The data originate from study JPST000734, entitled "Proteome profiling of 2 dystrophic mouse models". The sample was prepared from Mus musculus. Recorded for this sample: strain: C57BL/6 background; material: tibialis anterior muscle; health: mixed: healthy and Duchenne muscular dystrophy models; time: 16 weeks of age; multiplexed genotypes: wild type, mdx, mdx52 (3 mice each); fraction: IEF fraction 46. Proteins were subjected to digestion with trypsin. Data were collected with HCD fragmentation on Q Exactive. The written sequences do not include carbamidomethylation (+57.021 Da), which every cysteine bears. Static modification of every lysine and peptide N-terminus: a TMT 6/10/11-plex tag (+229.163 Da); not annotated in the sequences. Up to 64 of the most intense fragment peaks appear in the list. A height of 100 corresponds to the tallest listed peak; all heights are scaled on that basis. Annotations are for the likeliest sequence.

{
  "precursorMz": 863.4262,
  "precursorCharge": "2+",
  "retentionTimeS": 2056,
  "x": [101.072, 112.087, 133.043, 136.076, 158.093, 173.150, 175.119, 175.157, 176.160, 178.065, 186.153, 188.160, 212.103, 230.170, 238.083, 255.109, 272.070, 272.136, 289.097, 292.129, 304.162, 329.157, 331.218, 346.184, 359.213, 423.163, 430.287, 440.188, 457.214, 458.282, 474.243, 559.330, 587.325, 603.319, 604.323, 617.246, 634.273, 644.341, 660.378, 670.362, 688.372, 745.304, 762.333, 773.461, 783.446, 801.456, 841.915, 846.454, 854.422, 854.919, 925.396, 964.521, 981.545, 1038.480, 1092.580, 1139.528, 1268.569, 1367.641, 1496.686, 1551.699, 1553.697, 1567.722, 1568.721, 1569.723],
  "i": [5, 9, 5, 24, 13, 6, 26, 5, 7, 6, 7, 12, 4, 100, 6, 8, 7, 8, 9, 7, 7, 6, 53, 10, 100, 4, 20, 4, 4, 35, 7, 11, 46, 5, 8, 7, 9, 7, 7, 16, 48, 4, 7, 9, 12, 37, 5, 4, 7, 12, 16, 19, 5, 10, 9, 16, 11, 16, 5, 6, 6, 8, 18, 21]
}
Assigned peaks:
y1+ +R 175.119
y3+ +GN 346.184
y4+ +Q 474.243
y5+ +C 634.273
y6+ +Q 762.333
y7+ +Y 925.396
y8+ +L 1038.480
y9+ +T 1139.528
y10+ +E 1268.569
y11+ +V 1367.641
b1+ +E 359.213
b2+ +V 458.282
b3+ +E 587.325
b4+ +T 688.372
b5+ +L 801.456
b6+ +Y 964.521
b7+ +Q 1092.580
y1-NH3+ 158.093
y2-NH3+ 272.136
y3-NH3+ 329.157
y4-NH3+ 457.214
y5-NH3+ 617.246
y6-NH3+ 745.304
b4-H2O+ 670.362
b5-H2O+ 783.446
a1+ 331.218
a2+ 430.287
a3+ 559.330
a4+ 660.378
a5+ 773.461
precursor-H2O++ 854.422
precursor-NH3++ 854.919
internal QC 289.097
internal YQ 292.129
imm(Q) 101.072
imm(R-NH3) 112.087
imm(C(cam)) 133.043
imm(Y) 136.076
intact tag 230.170
Best candidate: EVETLYQCQGNR
Probability: 99%
Modifications: only the fixed ones; Molecular formula: C69[13C]4H117N20[15N]O25S; Monoisotopic mass: 1724.8355 Da; Share of listed intensity explained: 81%; Cleavages seen: 10 of 11; Protein match: MAP kinase-interacting serine/threonine-protein kinase 1 (Mknk1, O08605); Position in protein: 94-105; Organism: Mus musculus; Observed mass: 1724.838 Da; Order not shown by the fragments: G10-N11